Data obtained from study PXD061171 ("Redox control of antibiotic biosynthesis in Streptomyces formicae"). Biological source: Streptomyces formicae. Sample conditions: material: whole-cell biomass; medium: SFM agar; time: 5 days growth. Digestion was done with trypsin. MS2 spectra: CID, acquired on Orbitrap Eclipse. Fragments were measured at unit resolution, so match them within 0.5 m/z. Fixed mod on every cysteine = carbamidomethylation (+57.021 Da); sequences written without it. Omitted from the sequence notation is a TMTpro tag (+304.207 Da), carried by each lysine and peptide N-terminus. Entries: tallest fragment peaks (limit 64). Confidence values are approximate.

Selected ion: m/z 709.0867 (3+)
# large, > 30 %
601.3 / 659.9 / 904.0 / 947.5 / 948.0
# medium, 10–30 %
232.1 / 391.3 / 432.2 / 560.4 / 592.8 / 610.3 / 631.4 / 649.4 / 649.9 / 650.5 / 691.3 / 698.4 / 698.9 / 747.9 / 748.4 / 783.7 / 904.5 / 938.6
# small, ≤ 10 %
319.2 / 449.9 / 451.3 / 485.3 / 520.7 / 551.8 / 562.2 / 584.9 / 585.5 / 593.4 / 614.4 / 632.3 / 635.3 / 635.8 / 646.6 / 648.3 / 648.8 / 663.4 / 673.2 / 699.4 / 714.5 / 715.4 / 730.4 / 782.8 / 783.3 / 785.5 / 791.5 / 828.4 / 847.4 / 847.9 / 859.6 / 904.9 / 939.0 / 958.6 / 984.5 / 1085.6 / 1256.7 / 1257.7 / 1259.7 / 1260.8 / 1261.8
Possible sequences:
  LNVPGLAAGANLVAQISGR [90%]
PTMs: only the fixed ones
Explained intensity: 39%
Backbone bonds with an ion: 8 of 18
From protein: Viral protein TPX (KY5_3329c, A0A291QA24)
Residues: 415-433
Order taken from the database: L1-G5, L6-A8, G9-A10, N11-L12, V13-A14, G18-R19
Peak annotations:
232.1,y2
319.2,y3
432.2,y4
560.4,y5
730.4,y7
1085.6,y11
785.5,b5
584.9,b10++
698.4,b12++
783.7,b14++
904.0,b16++
947.5,b17++
938.6,b17-H2O++
631.4,y6 or b3
747.9,y16++ or b13++